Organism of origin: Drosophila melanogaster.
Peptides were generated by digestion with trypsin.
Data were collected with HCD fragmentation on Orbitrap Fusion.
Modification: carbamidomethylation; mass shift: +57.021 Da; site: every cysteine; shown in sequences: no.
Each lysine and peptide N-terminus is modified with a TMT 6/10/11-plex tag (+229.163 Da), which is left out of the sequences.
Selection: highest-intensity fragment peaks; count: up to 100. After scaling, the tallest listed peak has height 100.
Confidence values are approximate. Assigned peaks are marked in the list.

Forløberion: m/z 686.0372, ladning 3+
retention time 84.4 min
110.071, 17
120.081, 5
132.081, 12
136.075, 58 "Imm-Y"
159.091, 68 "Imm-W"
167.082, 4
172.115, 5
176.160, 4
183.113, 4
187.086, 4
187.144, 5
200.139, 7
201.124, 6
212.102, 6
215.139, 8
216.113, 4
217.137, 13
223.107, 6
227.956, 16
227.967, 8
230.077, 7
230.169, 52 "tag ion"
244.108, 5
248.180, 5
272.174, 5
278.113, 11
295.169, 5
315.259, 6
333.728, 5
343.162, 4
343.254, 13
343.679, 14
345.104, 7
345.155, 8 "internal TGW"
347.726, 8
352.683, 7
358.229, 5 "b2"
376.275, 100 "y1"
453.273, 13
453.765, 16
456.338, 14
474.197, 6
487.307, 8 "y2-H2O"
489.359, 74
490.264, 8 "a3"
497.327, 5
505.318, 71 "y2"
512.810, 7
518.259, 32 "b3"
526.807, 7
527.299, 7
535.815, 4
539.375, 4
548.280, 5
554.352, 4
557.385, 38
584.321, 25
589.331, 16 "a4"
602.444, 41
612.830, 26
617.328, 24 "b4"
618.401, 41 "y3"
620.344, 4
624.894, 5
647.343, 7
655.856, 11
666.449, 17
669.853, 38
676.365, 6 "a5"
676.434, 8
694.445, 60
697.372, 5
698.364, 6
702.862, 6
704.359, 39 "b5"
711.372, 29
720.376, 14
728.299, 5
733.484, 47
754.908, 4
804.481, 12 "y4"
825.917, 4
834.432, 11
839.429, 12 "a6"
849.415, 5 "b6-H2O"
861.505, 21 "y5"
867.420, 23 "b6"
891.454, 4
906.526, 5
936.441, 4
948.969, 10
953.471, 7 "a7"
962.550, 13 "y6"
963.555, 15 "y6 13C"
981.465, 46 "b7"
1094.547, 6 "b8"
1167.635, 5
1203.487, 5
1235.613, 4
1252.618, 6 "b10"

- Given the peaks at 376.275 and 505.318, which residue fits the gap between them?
  The distance between the peaks is 129.043, which fits the residue mass of glutamate (E), 129.043.

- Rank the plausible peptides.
  AGCVSYNITGWLEK
Confidence in the match: near certain, 99%

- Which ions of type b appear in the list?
  b2, b3, b4, b5, b6, b7, b8 and b10.

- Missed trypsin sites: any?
  There are none.